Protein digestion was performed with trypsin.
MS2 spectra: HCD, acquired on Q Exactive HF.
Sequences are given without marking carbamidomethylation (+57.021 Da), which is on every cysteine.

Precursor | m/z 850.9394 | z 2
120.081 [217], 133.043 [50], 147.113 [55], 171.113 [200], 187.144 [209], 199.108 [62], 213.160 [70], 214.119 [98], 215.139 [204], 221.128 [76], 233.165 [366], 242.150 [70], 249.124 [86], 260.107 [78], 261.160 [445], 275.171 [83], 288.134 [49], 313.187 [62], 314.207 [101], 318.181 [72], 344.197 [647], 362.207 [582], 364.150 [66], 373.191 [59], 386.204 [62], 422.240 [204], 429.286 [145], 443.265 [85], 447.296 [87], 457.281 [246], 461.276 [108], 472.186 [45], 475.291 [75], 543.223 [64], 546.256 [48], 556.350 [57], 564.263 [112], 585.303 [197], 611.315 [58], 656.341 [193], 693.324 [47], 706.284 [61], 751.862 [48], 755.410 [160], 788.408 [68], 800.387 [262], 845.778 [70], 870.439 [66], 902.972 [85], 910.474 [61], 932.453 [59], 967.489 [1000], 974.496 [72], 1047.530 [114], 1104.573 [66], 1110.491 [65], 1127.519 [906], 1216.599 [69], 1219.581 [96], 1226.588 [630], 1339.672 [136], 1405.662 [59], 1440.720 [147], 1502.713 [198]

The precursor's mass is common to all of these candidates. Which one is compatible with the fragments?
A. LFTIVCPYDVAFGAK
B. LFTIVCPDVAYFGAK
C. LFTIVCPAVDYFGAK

It is B, LFTIVCPDVAYFGAK.

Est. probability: 0.99
Marked peaks: {"967.489": "y9", "1127.519": "y10", "344.197": "b3-H2O", "1226.588": "y11", "362.207": "b3", "261.160": "b2", "233.165": "a2", "457.281": "b4-H2O", "120.081": "imm. F", "187.144": "internal-TI-CO", "422.240": "y4", "215.139": "internal-TI", "171.113": "internal-VA", "585.303": "y5", "656.341": "y6", "755.410": "y7", "1440.720": "y13", "1339.672": "y12", "564.263": "y10++", "461.276": "internal-FTIV", "314.207": "internal-TIV", "447.296": "a4", "249.124": "internal-FT", "275.171": "y3", "260.107": "internal-VC", "221.128": "internal-FT-CO", "475.291": "b4", "213.160": "internal-IV", "870.439": "y8", "1110.491": "y10-NH3", "373.191": "internal-IVC", "556.350": "b5-H2O", "147.113": "y1", "133.043": "imm. C(cam)", "546.256": "internal-PDVAY", "693.324": "internal-PDVAYF", "472.186": "internal-VCPD"}